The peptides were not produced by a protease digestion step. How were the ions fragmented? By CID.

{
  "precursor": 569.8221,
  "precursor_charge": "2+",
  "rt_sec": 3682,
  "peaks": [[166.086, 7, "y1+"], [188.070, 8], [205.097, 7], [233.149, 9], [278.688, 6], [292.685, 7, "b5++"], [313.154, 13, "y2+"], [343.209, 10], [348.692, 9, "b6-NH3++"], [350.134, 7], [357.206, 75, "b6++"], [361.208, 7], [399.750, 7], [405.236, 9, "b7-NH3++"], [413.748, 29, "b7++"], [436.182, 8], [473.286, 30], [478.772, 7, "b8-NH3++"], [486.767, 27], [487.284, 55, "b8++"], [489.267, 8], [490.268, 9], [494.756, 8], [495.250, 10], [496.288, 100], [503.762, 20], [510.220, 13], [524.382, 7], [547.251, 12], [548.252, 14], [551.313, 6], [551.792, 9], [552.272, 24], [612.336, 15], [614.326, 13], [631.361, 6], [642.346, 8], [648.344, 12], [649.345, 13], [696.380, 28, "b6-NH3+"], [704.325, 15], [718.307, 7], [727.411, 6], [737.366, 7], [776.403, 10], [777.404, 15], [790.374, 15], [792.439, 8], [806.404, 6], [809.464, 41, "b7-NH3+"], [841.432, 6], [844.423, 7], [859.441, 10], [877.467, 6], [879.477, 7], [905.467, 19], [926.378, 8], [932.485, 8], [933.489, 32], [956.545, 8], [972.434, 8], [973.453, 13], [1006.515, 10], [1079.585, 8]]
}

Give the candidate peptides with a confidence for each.
1) RRSALELFF: confident